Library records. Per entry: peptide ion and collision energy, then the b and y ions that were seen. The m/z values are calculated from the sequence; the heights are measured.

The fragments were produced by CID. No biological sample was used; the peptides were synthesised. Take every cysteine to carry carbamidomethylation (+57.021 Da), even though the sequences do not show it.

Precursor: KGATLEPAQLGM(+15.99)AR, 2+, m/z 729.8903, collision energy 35
    (246.156,7) [y2]
    (257.161,18) [b3]
    (349.198,1) [b7^2]
    (358.208,16) [b4]
    (393.191,7) [y3]
    (430.226,18) [y8^2]
    (450.213,41) [y4]
    (471.293,85) [b5]
    (505.287,2) [b10^2]
    (551.290,5) [y10^2]
    (563.297,50) [y5]
    (600.335,347) [b6]
    (607.316,24) [b12^2]
    (637.332,9) [y12^2]
    (665.843,23) [y13^2]
    (691.356,37) [y6]
    (762.393,22) [y7]
    (768.425,33) [b8]
    (859.445,999) [y8]
    (896.484,58) [b9]
    (988.488,279) [y9]
    (1009.568,49) [b10]
    (1066.589,10) [b11]
    (1101.572,92) [y10]
    (1202.620,55) [y11]
    (1213.625,11) [b12]
    (1273.657,22) [y12]
    (1284.662,16) [b13]
    (1330.678,75) [y13]

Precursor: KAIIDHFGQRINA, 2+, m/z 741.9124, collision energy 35
    (313.223,87) [b3]
    (317.182,7) [y3]
    (403.219,4) [y7^2]
    (413.235,15) [b7^2]
    (426.307,121) [b4]
    (471.749,54) [y8^2]
    (473.283,97) [y4]
    (529.262,42) [y9^2]
    (541.334,488) [b5]
    (583.825,147) [b10^2]
    (585.804,70) [y10^2]
    (601.342,56) [y5]
    (640.367,350) [b11^2]
    (642.346,335) [y11^2]
    (658.363,358) [y6]
    (677.865,628) [y12^2]
    (678.393,628) [b6]
    (697.389,618) [b12^2]
    (805.432,320) [y7]
    (825.462,190) [b7]
    (882.483,56) [b8]
    (942.490,999) [y8]
    (1010.542,63) [b9]
    (1057.517,383) [y9]
    (1166.643,15) [b10]
    (1170.601,172) [y10]
    (1279.727,6) [b11]
    (1283.686,31) [y11]
    (1354.723,21) [y12]

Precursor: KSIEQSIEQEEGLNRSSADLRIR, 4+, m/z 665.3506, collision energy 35
    (216.134,5) [b2]
    (222.656,5) [y3^2]
    (248.489,2) [y6^3]
    (279.198,814) [y4^2]
    (288.203,37) [y2]
    (329.218,8) [b3]
    (336.711,7) [y5^2]
    (337.179,1) [b6^2]
    (372.230,3) [y6^2]
    (396.558,5) [y10^3]
    (415.746,4) [y7^2]
    (434.253,3) [y11^3]
    (444.304,7) [y3]
    (453.260,66) [y12^3]
    (458.243,28) [b8^2]
    (458.261,28) [b4]
    (459.262,20) [y8^2]
    (496.274,78) [y13^3]
    (522.272,6) [b9^2]
    (537.312,14) [y9^2]
    (539.289,18) [y14^3]
    (557.388,31) [y4]
    (581.295,12) [b15^3]
    (581.975,74) [y15^3]
    (586.320,9) [b5]
    (586.793,9) [b10^2]
    (594.334,20) [y10^2]
    (610.306,25) [b16^3]
    (624.989,78) [y16^3]
    (639.317,27) [b17^3]
    (650.876,34) [y11^2]
    (651.315,34) [b11^2]
    (662.996,1) [b18^3]
    (672.415,8) [y5]
    (673.352,17) [b6]
    (679.387,42) [y12^2]
    (679.825,34) [b12^2]
    (691.694,47) [y18^3]
    (701.338,16) [b19^3]
    (734.380,200) [y19^3]
    (736.367,19) [b13^2]
    (739.033,13) [b20^3]
    (743.908,63) [y13^2]
    (777.395,182) [y20^3]
    (786.436,45) [b7]
    (793.389,17) [b14^2]
    (808.429,26) [y14^2]
    (815.089,222) [y21^3]
    (828.761,26) [b22^3]
    (830.484,17) [y7]
    (871.439,25) [b15^2]
    (872.458,48) [y15^2]
    (915.478,44) [b8]
    (917.516,10) [y8]
    (936.980,62) [y16^2]
    (958.471,13) [b17^2]
    (993.522,22) [y17^2]
    (993.990,22) [b18^2]
    (1037.038,42) [y18^2]
    (1043.537,111) [b9]
    (1051.503,999) [b19^2]
    (1073.617,2) [y9]
    (1101.067,17) [y19^2]
    (1165.588,17) [y20^2]
    (1172.579,16) [b10]
    (1186.096,1) [b21^2]
    (1187.660,13) [y10]
    (1242.638,1) [b22^2]
    (1265.646,1) [y22^2]
    (1300.744,2) [y11]
    (1301.622,14) [b11]
    (1358.643,1) [b12]
    (1471.728,3) [b13]
    (1486.808,1) [y13]
    (1585.770,1) [b14]
    (1615.851,1) [y14]
    (1741.871,1) [b15]
    (1986.036,1) [y17]

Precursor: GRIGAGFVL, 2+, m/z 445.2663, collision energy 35
    (132.102,49) [y1]
    (214.130,11) [b2]
    (228.140,1) [b5^2]
    (231.170,114) [y2]
    (327.214,8) [b3]
    (330.185,50) [b7^2]
    (378.239,9) [y3]
    (379.719,999) [b8^2]
    (384.235,8) [b4]
    (435.260,12) [y4]
    (455.272,23) [b5]
    (506.297,4) [y5]
    (512.294,16) [b6]
    (563.319,5) [y6]
    (659.362,289) [b7]
    (676.403,14) [y7]
    (758.431,405) [b8]

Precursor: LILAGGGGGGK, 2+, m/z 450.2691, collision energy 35
    (147.113,2) [y1]
    (188.103,1) [y5^2]
    (204.134,2) [y2]
    (216.614,1) [y6^2]
    (227.175,379) [b2]
    (245.124,1) [y7^2]
    (261.156,3) [y3]
    (280.643,1) [y8^2]
    (318.177,5) [y4]
    (337.185,117) [y9^2]
    (340.259,149) [b3]
    (375.199,12) [y5]
    (393.727,8) [y10^2]
    (411.297,167) [b4]
    (432.220,70) [y6]
    (468.318,31) [b5]
    (489.242,357) [y7]
    (525.340,9) [b6]
    (560.279,324) [y8]
    (582.361,5) [b7]
    (639.382,3) [b8]
    (673.363,999) [y9]
    (696.404,3) [b9]
    (753.425,5) [b10]
    (786.447,14) [y10]

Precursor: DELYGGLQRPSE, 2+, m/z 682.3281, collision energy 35
    (235.092,43) [y2]
    (245.077,189) [b2]
    (332.145,462) [y3]
    (358.161,353) [b3]
    (365.198,4) [y6^2]
    (422.220,14) [y8^2]
    (488.246,520) [y4]
    (503.751,147) [y9^2]
    (516.759,25) [b9^2]
    (521.224,224) [b4]
    (560.293,414) [y10^2]
    (565.285,27) [b10^2]
    (578.246,91) [b5]
    (608.801,208) [b11^2]
    (616.305,285) [y5]
    (624.815,57) [y11^2]
    (635.267,65) [b6]
    (729.389,108) [y6]
    (748.351,229) [b7]
    (786.410,234) [y7]
    (843.432,887) [y8]
    (876.410,286) [b8]
    (1006.495,465) [y9]
    (1032.511,999) [b9]
    (1119.579,53) [y10]
    (1129.564,4) [b10]
    (1216.596,20) [b11]